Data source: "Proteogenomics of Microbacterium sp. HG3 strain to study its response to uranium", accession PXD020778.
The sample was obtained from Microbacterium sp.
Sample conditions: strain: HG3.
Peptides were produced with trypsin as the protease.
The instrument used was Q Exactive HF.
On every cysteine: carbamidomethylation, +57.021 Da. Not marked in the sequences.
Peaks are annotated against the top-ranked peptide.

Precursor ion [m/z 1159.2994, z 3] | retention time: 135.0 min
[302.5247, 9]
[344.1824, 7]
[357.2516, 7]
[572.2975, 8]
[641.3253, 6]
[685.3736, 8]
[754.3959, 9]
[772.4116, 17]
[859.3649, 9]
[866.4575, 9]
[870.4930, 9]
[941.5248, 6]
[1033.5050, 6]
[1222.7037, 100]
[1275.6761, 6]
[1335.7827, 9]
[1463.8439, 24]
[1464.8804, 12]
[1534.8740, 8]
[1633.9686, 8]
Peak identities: 357.2516 [y3], 870.4930 [y8], 941.5248 [y9], 1222.7037 [y12], 1335.7827 [y13], 1463.8439 [y15], 1534.8740 [y16], 1633.9686 [y17], 344.1824 [b3], 572.2975 [b5], 685.3736 [b6], 772.4116 [b7], 754.3959 [b7-H2O]
Assignment: LTELDLSPANYNGGGQIVVAGALPALAALAEEPLK
Probability: 0.90
Alternative assignments: none close
PTMs: none
Chemical formula: C156H255N39O50
Theoretical neutral mass: 3474.8610 Da
Cleavages seen: 12 of 34
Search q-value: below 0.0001
Neutral mass: 3474.876 Da